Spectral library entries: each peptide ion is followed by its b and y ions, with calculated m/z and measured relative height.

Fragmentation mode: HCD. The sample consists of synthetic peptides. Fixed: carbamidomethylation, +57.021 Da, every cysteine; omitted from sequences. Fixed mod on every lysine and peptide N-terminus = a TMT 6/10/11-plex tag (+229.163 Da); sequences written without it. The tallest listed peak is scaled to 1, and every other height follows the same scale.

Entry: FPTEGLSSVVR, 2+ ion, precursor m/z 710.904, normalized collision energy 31
[
175.119,0.16 [y1]
377.239,0.66 [b1]
522.788,0.04 [y10++]
547.320,0.02 [y5]
704.382,0.08 [b4]
717.425,0.12 [y7]
761.403,0.05 [b5]
846.468,0.03 [y8]
874.487,0.04 [b6]
947.516,0.04 [y9]
961.519,0.03 [b7]
1044.568,1.00 [y10]
1048.551,0.06 [b8]
1147.620,0.09 [b9]
1246.688,0.10 [b10]
]

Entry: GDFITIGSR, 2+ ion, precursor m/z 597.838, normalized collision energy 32
[
175.119,0.64 [y1]
262.151,0.05 [y2]
287.192,0.10 [b1]
319.172,0.14 [y3]
402.219,1.00 [b2]
432.257,0.12 [y4]
533.304,0.17 [y5]
549.287,0.39 [b3]
646.388,0.14 [y6]
662.371,0.61 [b4]
763.419,0.86 [b5]
793.457,0.95 [y7]
876.503,0.32 [b6]
908.484,0.10 [y8]
933.524,0.27 [b7]
1020.556,0.25 [b8]
]

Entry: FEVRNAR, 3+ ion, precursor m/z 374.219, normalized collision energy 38
[
175.119,0.55 [y1]
246.156,0.20 [y2]
258.654,0.06 [y4++]
308.188,1.00 [y5++]
360.199,0.41 [y3]
372.709,0.10 [y6++]
377.239,0.61 [b1]
381.229,0.19 [b4++]
438.250,0.14 [b5++]
506.281,0.67 [b2]
605.350,0.08 [b3]
744.411,0.03 [y6]
]

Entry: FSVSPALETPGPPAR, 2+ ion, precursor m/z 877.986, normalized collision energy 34
[
175.119,0.19 [y1]
343.209,0.03 [y3]
377.239,0.72 [b1]
440.262,0.16 [y4]
464.271,0.78 [b2]
497.283,0.04 [y5]
553.304,0.03 [y11++]
563.339,0.81 [b3]
594.336,0.55 [y6]
650.371,1.00 [b4]
695.383,0.67 [y7]
818.461,0.23 [b6]
824.426,0.11 [y8]
931.545,0.19 [b7]
937.510,0.09 [y9]
1008.547,0.08 [y10]
1060.588,0.45 [b8]
1105.600,0.84 [y11]
1161.635,0.32 [b9]
1192.632,0.71 [y12]
1291.700,0.20 [y13]
1315.710,0.07 [b11]
1378.733,0.41 [y14]
1580.852,0.03 [b14]
]

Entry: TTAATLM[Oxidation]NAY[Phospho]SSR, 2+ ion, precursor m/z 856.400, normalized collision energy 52
[
175.119,1.00 [y1]
262.151,0.38 [y2]
331.218,0.76 [b1]
349.183,0.19 [y3]
432.266,0.67 [b2]
503.303,0.82 [b3]
574.340,0.77 [b4]
592.213,0.04 [y4]
663.250,0.08 [y5]
675.387,0.56 [b5]
777.293,0.08 [y6]
788.472,0.10 [b6]
]